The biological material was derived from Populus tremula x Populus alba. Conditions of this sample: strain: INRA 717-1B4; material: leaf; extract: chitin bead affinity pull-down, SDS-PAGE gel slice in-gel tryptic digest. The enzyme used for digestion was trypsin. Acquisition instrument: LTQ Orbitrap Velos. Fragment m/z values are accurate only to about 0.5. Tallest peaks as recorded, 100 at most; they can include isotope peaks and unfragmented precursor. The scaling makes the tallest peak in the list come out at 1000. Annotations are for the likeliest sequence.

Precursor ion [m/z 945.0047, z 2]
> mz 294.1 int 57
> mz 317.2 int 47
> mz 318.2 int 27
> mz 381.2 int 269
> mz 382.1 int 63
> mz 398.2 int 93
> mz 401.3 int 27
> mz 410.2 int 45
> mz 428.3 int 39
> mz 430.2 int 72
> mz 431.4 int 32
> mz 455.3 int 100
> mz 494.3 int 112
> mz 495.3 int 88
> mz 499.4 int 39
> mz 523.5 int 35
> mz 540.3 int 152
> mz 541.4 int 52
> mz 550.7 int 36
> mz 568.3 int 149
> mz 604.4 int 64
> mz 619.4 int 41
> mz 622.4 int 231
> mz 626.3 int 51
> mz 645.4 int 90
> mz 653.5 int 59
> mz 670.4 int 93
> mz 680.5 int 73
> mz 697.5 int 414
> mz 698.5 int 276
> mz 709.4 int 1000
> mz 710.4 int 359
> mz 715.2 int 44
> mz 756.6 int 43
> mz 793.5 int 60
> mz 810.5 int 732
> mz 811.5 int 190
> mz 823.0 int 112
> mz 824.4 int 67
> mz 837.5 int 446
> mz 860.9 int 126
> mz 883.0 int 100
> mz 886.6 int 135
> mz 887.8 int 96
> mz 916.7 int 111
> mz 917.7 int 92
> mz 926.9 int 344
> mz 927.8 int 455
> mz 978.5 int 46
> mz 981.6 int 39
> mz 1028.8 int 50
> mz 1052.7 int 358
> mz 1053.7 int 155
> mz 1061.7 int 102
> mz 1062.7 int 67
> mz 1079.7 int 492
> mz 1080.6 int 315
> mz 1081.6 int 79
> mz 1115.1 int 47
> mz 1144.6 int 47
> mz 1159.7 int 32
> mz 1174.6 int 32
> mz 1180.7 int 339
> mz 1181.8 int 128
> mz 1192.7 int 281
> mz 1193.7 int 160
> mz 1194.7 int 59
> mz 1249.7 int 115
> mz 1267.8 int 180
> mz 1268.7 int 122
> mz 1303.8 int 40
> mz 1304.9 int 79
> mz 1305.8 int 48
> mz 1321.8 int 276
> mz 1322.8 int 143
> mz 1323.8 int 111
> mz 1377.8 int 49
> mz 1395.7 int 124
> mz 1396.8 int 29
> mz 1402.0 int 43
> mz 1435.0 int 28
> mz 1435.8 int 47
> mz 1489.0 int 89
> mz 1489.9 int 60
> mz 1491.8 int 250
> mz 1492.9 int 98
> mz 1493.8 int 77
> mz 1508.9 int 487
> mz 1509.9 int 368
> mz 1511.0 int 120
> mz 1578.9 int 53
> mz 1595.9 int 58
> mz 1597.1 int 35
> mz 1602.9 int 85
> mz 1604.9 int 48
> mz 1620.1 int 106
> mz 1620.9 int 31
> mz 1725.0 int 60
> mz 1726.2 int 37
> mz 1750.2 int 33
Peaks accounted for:
y_2 +M[Oxidation]K: 294.1
y_3 +S: 381.2
y_4 +L: 494.3
y_5 +Q: 622.4
y_6 +S: 709.4
y_7 +Q: 837.5
y_9 +EL: 1079.7
y_10 +I: 1192.7
y_11 +E: 1321.8
y_12 +L: 1435.0
y_13 +G: 1491.8
b_3 +[Carbamidomethyl]-VLQ: 398.2
b_4 +G: 455.3
b_5 +L: 568.3
b_6 +E: 697.5
b_7 +I: 810.5
b_9 +EL: 1052.7
b_10 +Q: 1180.7
b_11 +S: 1267.8
b_12 +Q: 1395.7
b_13 +L: 1508.9
b_14 +S: 1595.9
y_5-H2O: 604.4
y_9-H2O: 1061.7
y_10-H2O: 1174.6
y_11-H2O: 1303.8
y_14-NH3: 1602.9
b_6-NH3: 680.5
b_7-NH3: 793.5
b_11-H2O: 1249.7
b_12-H2O: 1377.8
b_14-NH3: 1578.9
b_15-H2O: 1725.0
y_9++ or a_5: 540.3
y_3 iso1: 382.1
y_6 iso1: 710.4
b_7 iso1: 811.5
b_9 iso1: 1053.7
y_9 iso1: 1080.6
b_10 iso1: 1181.8
y_10 iso1: 1193.7
b_11 iso1: 1268.7
y_11 iso1: 1322.8
b_12 iso1: 1396.8
y_13 iso1: 1492.9
b_13 iso1: 1509.9
b_14 iso1: 1597.1
b_15-H2O iso1: 1726.2
Putative peptide: [Carbamidomethyl]-VLQGLEIELQSQLSM[Oxidation]K
Est. probability: 75%
Neutral mass: 1887.995 Da